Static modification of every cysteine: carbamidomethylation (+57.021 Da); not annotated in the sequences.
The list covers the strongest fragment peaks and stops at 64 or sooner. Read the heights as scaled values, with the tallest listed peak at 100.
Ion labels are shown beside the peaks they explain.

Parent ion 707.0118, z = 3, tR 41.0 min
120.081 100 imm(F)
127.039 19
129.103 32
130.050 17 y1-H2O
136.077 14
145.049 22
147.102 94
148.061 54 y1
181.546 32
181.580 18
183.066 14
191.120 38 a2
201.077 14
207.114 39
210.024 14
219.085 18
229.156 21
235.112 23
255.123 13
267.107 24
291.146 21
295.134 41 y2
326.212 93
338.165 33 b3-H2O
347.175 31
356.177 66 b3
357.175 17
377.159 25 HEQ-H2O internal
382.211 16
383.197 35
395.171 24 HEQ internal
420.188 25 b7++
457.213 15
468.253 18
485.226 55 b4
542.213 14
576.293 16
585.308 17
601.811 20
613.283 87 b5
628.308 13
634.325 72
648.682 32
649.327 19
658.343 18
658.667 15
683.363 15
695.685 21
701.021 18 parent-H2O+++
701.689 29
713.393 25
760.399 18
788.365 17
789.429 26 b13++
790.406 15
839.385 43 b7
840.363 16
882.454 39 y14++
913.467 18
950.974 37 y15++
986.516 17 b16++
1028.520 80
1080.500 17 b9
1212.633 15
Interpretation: AFHEQPELQKKQLCSFE [near certain, 99%]
PTMs: only the fixed ones
Formula: C94H143N25O29S
Bond coverage: 9 of 16
Measured neutral mass: 2118.014 Da

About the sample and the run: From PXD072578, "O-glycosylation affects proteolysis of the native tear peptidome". Taxonomy: Homo sapiens. Sample conditions: material: tear fluid; extract: endogenous peptides (10 kDa filtrate). Protease treatment was omitted before the peptides were measured. Instrument: Orbitrap Eclipse (fragmentation by HCD).